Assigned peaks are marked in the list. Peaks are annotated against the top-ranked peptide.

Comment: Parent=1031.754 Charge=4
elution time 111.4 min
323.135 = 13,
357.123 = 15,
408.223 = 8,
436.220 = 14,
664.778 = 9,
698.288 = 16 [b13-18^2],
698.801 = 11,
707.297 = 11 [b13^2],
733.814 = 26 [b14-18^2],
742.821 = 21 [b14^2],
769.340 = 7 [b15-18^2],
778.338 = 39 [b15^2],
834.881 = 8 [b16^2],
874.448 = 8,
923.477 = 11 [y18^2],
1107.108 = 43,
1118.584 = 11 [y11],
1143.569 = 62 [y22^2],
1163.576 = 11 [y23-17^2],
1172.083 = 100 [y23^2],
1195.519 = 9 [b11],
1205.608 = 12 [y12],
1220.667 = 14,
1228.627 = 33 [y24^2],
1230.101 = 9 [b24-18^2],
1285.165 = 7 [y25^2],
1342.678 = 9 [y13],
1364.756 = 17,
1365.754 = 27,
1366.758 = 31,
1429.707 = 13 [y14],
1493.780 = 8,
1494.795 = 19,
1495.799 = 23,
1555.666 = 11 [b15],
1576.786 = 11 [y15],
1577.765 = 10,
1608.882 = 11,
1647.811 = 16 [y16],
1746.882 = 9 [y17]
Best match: AGVQDDPHMMLMSAALLGPEDVVVAFSHSGTTSNVIEAAR (90%)
Protein: Transcriptional regulator, RpiR family (Pden_0250, A1AYM0); Neutral mass: 4122.987 Da; Order not shown by the fragments: A1-L11, M12-S13, P19-V22, G30-R40

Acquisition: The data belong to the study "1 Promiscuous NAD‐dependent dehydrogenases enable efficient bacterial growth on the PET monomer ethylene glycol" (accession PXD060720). Sample organism: Paracoccus denitrificans SD1. Sample details: material: cells. Protease used: trypsin. Instrument = Orbitrap Exploris 480; fragmentation = HCD.